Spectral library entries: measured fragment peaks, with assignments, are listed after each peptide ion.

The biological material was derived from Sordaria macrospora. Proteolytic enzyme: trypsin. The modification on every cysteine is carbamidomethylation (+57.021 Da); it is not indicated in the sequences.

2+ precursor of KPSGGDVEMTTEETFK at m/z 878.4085
129.1023;19% [y1-H2O]
130.0860;7% [y1-NH3]
136.0752;3%
147.1126;13% [y1]
165.1386;2%
185.0919;5% [PS internal]
209.1284;6% [b2-NH3]
221.1281;2%
226.1546;23% [b2]
276.1712;3% [y2-H2O]
277.1650;3%
294.1805;19% [y2]
368.1557;2%
395.2291;16% [y3]
414.1613;8% [PSGGD internal]
506.2604;3% [y4-H2O]
513.2321;3% [PSGGDV internal]
524.2705;13% [y4]
542.2565;10% [b6]
543.2501;2% [b11-H2O++]
607.7758;3%
641.3237;6% [b7]
642.2721;4%
653.3162;6% [y5]
722.8157;3% [b14-H2O++]
731.8257;3% [b14++]
754.3618;8% [y6]
770.3678;9% [b8]
773.3153;3%
796.3487;2% [b15-H2O++]
805.3491;4% [b15++]
814.3605;40% [y15++]
851.8779;3%
855.4093;12% [y7]
856.3837;6%
870.3953;3%
901.4082;10% [b9]
986.4473;15% [y8]
1002.4669;8%
1085.4939;4% [b11-H2O]
1086.4540;2%
1097.4817;2% [y9-H2O]
1103.4980;7% [b11]
1104.4607;2%
1115.4899;19% [y9]
1196.5181;3%
1214.5527;21% [y10]
1232.5439;11% [b12]
1233.5020;3%
1316.5305;3%
1329.5868;5% [y11]
1343.5867;3% [b13-H2O]
1361.5864;13% [b13]
1386.5979;8% [y12]
1418.6074;2%
1443.6298;27% [y13]
1462.6427;13% [b14]
1512.6605;9% [y14-H2O]
1530.6665;38% [y14]
1591.6901;3% [b15-H2O]
1609.7040;14% [b15]
1627.7124;36% [y15]
1719.7791;14%
1737.7971;100%
Probability correct: 0.99

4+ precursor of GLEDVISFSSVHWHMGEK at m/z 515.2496
143.1098;29%
144.1219;6%
147.1128;10% [y1]
162.0911;3%
171.1127;23% [b2]
173.1283;4% [IS-CO internal]
181.0605;4%
183.1126;3% [IS-H2O internal]
185.1647;6%
187.1074;16% [SV internal]
197.1658;3%
199.0709;5%
201.1234;5% [IS internal]
207.1129;37% [SF-CO internal]
215.1024;5% [DV internal]
227.0659;10% [ED-H2O internal]
235.1071;13% [SF internal]
245.0764;22% [ED internal]
249.1594;3%
258.1448;4% [y2-H2O]
280.1287;3%
298.1385;8%
300.1553;5% [b3]
304.1290;5% [SFS-H2O internal]
322.1379;3% [SFS internal]
324.1472;6% [HW internal]
326.1322;6% [EDV-H2O internal]
333.1779;15% [y3]
344.1454;8% [EDV internal]
373.1505;4%
383.1541;4%
383.2078;3%
391.1612;8%
411.2055;8%
415.1822;14% [b4]
455.1790;4%
464.2173;22% [y4]
486.2543;12%
512.2396;3% [y8++]
530.2781;3%
577.8550;3%
583.2670;6% [y5-H2O]
599.7780;5%
601.2751;33% [y5]
645.2962;5%
664.3086;3%
673.3111;6%
716.8275;10%
769.3510;3% [y6-H2O]
778.3117;3%
787.3525;52% [y6]
831.3774;3%
924.4181;75% [y7]
1023.4696;12% [y8]
1051.4343;3%
1099.4690;6%
1110.5286;26% [y9]
1111.5010;3%
1197.5468;78% [y10]
1267.7896;18%
1344.6113;32% [y11]
1413.6326;14% [y12-H2O]
1431.6470;100% [y12]
1544.7173;23% [y13]
Probability correct: 0.99

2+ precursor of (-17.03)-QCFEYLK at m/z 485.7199
70.0654;10%
72.0811;5%
84.0446;15% [a1]
84.0811;16% [immonium K-NH3]
86.0967;20% [immonium L/I]
87.0554;1%
102.0554;4% [immonium E]
110.0713;3%
116.0164;6%
120.0809;100% [immonium F]
129.0657;95%
129.1019;25% [y1-H2O]
130.0863;30% [y1-NH3]
133.0429;4% [immonium C(cam)]
136.0755;12% [immonium Y]
147.1125;64% [y1]
153.0654;1%
159.0910;2%
175.1189;3%
181.0605;9%
201.1230;1%
227.0478;9%
233.1643;6%
242.1861;5% [y2-H2O]
244.0746;49% [a2]
249.1231;8% [FE-CO internal]
249.1592;15% [YL-CO internal]
260.1961;42% [y2]
261.1609;1%
265.1174;4% [EY-CO internal]
272.0690;67% [b2]
275.1017;1% [EY-H2O internal]
277.1185;57% [FE internal]
277.1525;4% [YL internal]
280.1105;1%
293.1125;10% [EY internal]
300.1346;5%
328.1276;9%
391.1422;5% [a3]
394.1733;1%
406.1941;1% [EYL internal]
419.1371;20% [b3]
423.2591;43% [y3]
440.1805;25% [FEY internal]
520.1845;1% [a4]
525.2676;3%
534.2913;20% [y4-H2O]
548.1794;6% [b4]
552.3019;34% [y4]
553.2657;1% [FEYL internal]
581.2803;2%
663.3442;5%
681.3567;3% [y5-H2O]
699.3682;47% [y5]
710.3249;5%
Probability correct: 0.99

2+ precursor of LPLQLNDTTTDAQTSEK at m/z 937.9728
129.1025;7% [y1-H2O]
130.0861;4% [y1-NH3]
147.1126;9% [y1]
183.1490;31% [a2]
211.1438;45% [b2]
214.1548;5% [LQ-CO internal]
228.1708;3%
242.1495;14% [LQ internal]
258.1451;5% [y2-H2O]
276.1553;7% [y2]
306.2171;9% [b3-H2O]
324.2284;15% [b3]
339.2026;53% [PLQ internal]
341.2542;9%
355.2352;4% [LQL internal]
363.1874;20% [y3]
424.2922;9% [a4]
435.2607;6% [b4-NH3]
452.2863;56% [b4]
464.2349;29% [y4]
537.3777;13% [a5]
549.3047;4%
565.3718;15% [b5]
566.3278;5% [PLQLN internal]
574.2836;3% [y5-H2O]
575.2642;4% [y5-NH3]
592.2942;11% [y5]
663.3308;35% [y6]
679.4136;7% [b6]
681.3582;6% [PLQLND internal]
767.3531;7% [y14-H2O++]
778.3540;18% [y7]
782.3962;3%
794.4396;13% [b7]
872.4331;5%
872.9171;8% [y16-NH3++]
879.4057;23% [y8]
881.4276;31% [y16++]
920.4496;4%
928.9689;10% [p-H2O++]
929.4523;13% [p-NH3++]
980.4529;31% [y9]
1063.4867;5% [y10-H2O]
1079.5638;3% [b10-H2O]
1081.5017;51% [y10]
1178.5107;6% [y11-H2O]
1196.5284;36% [y11]
1212.6123;13% [b11]
1257.6282;3%
1266.5842;3%
1283.6492;5% [b12]
1292.5601;8% [y12-H2O]
1293.5378;10% [y12-NH3]
1310.5747;100% [y12]
1311.5615;9%
1405.6389;14% [y13-H2O]
1411.6938;3% [b13]
1423.6519;74% [y13]
1424.6298;8%
1533.7212;6%
1534.6870;22% [y14-NH3]
1551.7087;21% [y14]
1664.7926;30% [y15]
1761.8619;3% [y16]
Probability correct: 0.99

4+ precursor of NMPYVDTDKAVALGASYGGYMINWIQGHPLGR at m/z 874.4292
242.1428;6%
246.0905;19% [b2]
261.1232;23% [PY internal]
278.1133;7% [YGG internal]
343.1425;7% [b3]
360.1923;12% [PYV internal]
409.1521;5% [GGYM internal]
442.2767;100% [y4]
475.2174;14% [PYVD internal]
579.3354;15% [y5]
605.2712;4% [b5]
630.3099;6%
636.3580;49% [y6]
691.2963;14% [PYVDTD internal]
701.3463;6% [b13-NH3++]
729.3727;4%
747.3940;5% [y7-NH3]
764.4154;56% [y7]
814.4240;5%
819.3904;9%
872.4150;8%
877.5004;43% [y8]
890.4216;19% [b17-NH3++]
989.4944;22%
1030.5089;6%
1032.5352;6%
1060.5314;27%
1063.5776;39% [y9]
1074.5419;5%
1131.5681;12%
1136.4977;5%
1160.5979;4% [y10-NH3]
1173.6106;24%
1177.6168;100% [y10]
1202.6102;4%
1230.6255;11%
1257.5837;8%
1290.7063;40% [y11]
1292.6975;6%
1301.6804;11%
1305.6089;4% [b12]
1370.6671;13%
1388.7173;5%
1405.6729;5%
1421.7400;45% [y12]
1584.8032;7% [y13]
1636.7361;5%
1641.8279;18% [y14]
1665.8014;5%
1682.8193;5%
1698.8571;65% [y15]
1700.8339;6%
1861.8953;35% [y16]
1931.9082;7% [y17-NH3]
1948.9454;43% [y17]
2020.9863;14%
2077.0081;54% [y19]
2190.0894;16% [y20]
2360.2134;6% [y22]
2431.1990;7% [y23]
2890.4019;7% [y27]
2990.4705;8%
3232.5420;10% [y30-NH3]
3250.5757;60%
Probability correct: 0.99